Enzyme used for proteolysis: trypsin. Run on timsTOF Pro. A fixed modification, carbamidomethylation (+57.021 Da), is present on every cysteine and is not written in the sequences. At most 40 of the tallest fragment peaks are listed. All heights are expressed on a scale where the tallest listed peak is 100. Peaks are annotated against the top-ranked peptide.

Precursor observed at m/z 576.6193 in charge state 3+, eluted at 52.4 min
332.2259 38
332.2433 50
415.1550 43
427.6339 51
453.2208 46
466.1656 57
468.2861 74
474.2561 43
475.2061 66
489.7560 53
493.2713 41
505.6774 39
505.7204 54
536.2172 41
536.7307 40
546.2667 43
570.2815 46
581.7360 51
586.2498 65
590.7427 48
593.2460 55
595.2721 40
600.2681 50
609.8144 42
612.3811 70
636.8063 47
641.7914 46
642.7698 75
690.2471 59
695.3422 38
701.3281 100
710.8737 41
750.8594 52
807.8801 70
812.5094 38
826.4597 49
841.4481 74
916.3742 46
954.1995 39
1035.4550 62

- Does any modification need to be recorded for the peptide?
  No, none to report.

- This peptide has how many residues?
  Peptide length = 14 residues.

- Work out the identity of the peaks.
  468.2861: y4 | 841.4481: y7 +EIM | 489.7560: y8++ +H | 636.8063: y10++ +MY | 701.3281: y11++ +E | 750.8594: y12++ +V | 807.8801: y13++ +N | 453.2208: int(IMHA)

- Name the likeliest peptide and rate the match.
  LNVEMYHEIMHALK
ID confidence: 99%

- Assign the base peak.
  That's y11++ at m/z 701.3281, in other words the last 11 residues (EMYHEIMHALK), charge 2+.